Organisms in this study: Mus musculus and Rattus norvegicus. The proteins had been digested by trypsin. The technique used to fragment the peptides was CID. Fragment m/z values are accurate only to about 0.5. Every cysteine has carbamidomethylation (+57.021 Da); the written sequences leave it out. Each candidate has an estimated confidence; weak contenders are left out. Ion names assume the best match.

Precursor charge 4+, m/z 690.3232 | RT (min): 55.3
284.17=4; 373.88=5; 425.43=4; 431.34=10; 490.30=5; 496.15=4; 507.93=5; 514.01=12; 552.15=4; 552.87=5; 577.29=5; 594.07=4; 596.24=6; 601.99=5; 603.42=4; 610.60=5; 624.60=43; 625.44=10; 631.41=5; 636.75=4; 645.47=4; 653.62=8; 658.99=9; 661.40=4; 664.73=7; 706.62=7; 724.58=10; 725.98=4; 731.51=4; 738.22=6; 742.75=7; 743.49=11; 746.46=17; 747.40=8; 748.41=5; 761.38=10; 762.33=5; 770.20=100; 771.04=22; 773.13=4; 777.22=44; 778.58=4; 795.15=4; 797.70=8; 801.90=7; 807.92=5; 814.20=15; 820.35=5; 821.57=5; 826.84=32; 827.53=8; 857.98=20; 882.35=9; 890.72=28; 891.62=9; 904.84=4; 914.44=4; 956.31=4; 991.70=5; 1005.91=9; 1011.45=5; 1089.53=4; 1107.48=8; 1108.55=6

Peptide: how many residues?
Its length is 24 residues.

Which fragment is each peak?
425.43 (y3), 746.46 (y6), 624.60 (y11++), 770.20 (y13++), 514.01 (y13+++), 826.84 (y14++), 890.72 (y15++), 1005.91 (y17++), 743.49 (y19+++), 431.34 (b4), 1107.48 (b10), 284.17 (b3-H2O), 1089.53 (b10-H2O), 747.40 (y6 M+1), 1108.55 (b10 M+1)

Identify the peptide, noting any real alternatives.
STLETGCTEQICMGSIMLPSHHIR
How sure: very strong, 99%

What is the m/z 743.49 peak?
m/z 743.49 is y19+++: the last 19 residues (GCTEQICMGSIMLPSHHIR), charge 3+.

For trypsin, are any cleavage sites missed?
Missed sites: 0.